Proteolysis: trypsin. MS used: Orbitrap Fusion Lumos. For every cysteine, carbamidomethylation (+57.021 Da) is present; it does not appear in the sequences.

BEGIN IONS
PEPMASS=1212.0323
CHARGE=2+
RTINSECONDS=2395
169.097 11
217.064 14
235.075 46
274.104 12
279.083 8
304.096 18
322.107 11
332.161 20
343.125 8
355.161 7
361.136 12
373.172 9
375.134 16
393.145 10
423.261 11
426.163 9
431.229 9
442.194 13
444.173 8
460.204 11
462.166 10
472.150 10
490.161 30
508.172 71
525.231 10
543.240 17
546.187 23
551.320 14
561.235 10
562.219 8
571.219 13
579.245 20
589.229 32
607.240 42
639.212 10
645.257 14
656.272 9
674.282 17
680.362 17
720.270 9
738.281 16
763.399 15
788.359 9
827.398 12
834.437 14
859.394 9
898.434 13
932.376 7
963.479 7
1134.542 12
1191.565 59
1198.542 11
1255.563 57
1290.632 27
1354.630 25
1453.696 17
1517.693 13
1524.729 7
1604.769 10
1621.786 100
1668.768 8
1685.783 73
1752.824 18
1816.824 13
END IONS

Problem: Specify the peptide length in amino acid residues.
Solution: A total of 22 residues.

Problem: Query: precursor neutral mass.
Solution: The calculation (m/z − 1.00728) × 2 returns 2422.050 Da.

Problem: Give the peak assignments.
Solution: 423.261 -> y3; 551.320 -> y4; 680.362 -> y5; 827.398 -> y6; 898.434 -> y7; 1198.542 -> y10; 1255.563 -> y11; 1354.630 -> y12; 1517.693 -> y13; 1685.783 -> y15; 1816.824 -> y16; 235.075 -> b2; 322.107 -> b3; 393.145 -> b4; 508.172 -> b5; 607.240 -> b6; 738.281 -> b7; 763.399 -> y6-CH4SO; 834.437 -> y7-CH4SO; 963.479 -> y8-CH4SO; 1134.542 -> y10-CH4SO; 1191.565 -> y11-CH4SO; 1290.632 -> y12-CH4SO; 1453.696 -> y13-CH4SO; 1524.729 -> y14-CH4SO; 1621.786 -> y15-CH4SO; 1668.768 -> y15-NH3; 1752.824 -> y16-CH4SO; 217.064 -> b2-H2O; 304.096 -> b3-H2O; 375.134 -> b4-H2O; 444.173 -> b5-CH4SO; 490.161 -> b5-H2O; 543.240 -> b6-CH4SO; 589.229 -> b6-H2O; 674.282 -> b7-CH4SO; 720.270 -> b7-H2O; 579.245 -> a6; 169.097 -> internal PA; 274.104 -> internal SAD; 332.161 -> internal PAY; 361.136 -> internal SSAD; 373.172 -> internal SADV; 431.229 -> internal PAYV; 462.166 -> internal NEAM(+15.99)

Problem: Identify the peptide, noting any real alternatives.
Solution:
1. M(+15.99)SSADVMPAYVGGNEAM(+15.99)EQYLK 0.99